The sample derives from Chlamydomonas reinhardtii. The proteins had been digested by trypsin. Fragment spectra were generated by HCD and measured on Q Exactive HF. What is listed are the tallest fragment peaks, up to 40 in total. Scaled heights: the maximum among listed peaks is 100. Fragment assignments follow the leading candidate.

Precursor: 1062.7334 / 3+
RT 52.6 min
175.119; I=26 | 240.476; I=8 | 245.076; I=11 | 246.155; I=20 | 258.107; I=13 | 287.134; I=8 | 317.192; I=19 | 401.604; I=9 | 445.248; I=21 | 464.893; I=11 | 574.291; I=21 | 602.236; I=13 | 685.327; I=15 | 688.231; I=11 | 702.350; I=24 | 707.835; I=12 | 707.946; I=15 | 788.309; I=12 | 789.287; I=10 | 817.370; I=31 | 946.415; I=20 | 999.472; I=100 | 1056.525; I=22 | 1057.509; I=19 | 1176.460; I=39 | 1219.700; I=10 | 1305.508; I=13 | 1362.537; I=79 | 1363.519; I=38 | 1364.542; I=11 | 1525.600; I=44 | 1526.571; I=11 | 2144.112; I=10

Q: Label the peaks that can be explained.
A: y1 175.12 | y2 246.16 | y3 317.19 | y4 445.25 | y5 574.29 | y6 702.35 | y7 817.37 | y8 946.42 | y10 1176.46 | y11 1305.51 | y12 1362.54 | y13 1525.60 | b3 287.13 | b6 602.24 | b8 788.31 | y6-NH3 685.33 | internal-ED 245.08 | internal-QE 258.11

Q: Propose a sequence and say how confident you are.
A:
1. SAQEDAGEADEEENGEYGEDDEDQEQAAR - confident

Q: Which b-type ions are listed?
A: b3, b6 and b8.

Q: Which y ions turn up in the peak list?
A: y1, y2, y3, y4, y5, y6, y7, y8, y10, y11, y12 and y13.

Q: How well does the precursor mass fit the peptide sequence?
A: Error -4.8 ppm vs. calculated m/z 1062.7385.